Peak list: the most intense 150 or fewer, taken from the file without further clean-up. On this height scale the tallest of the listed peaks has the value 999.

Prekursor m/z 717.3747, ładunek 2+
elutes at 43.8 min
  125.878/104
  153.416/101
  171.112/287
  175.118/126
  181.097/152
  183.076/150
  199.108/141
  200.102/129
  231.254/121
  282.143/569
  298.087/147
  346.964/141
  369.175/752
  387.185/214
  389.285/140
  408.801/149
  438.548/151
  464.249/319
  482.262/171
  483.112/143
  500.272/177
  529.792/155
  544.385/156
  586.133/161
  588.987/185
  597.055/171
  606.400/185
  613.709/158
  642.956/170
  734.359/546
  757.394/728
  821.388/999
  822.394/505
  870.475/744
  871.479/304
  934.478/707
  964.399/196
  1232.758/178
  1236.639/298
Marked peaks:
  175.118 y1
  734.359 y7
  821.388 y8
  934.478 y9
  199.108 b2
  387.185 b4
  500.272 b5
  757.394 b8
  870.475 y9-CH4SO
  181.097 b2-H2O
  282.143 b3-H2O
  369.175 b4-H2O
  482.262 b5-H2O
  171.112 a2
  822.394 y8 M+1
  871.479 y9-CH4SO M+1
Call: PTTSIISGGM(+15.99)NALR - confident, 99%
Mods: oxidation on M10
Formula: C59H104N18O21S
Calculated mass: 1432.7344 Da
Precursor error: +0.3 ppm
Intensity explained: 65%
Bonds covered: 7 of 13
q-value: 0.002
Protein match: Ribulose bisphosphate carboxylase (cbbM, H9ZYN0)
Position in protein: 364-377
Species: Candidatus Thiodictyon
Residues the ladder does not order: P1-T2, T3-S4, G9-L13

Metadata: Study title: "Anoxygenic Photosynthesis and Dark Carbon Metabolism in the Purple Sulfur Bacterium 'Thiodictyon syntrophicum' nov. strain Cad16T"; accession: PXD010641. The sample is from Candidatus Thiodictyon syntrophicum str. Cad16. Cell pellets lysed in sodium deoxycholate, sonicated, digested with iST kit; nanoLC C18 column, Q Exactive DDA, label-free quantification with MaxQuant. The sample: strain: Cad16T; genome: GCA_002813775.1; material: cells from in situ dialysis bag culture; medium: autotrophic Pfennig's medium II; setting: Lake Cadagno chemocline, in situ. The digest was prepared with trypsin. Instrument: Q Exactive (fragmentation by HCD).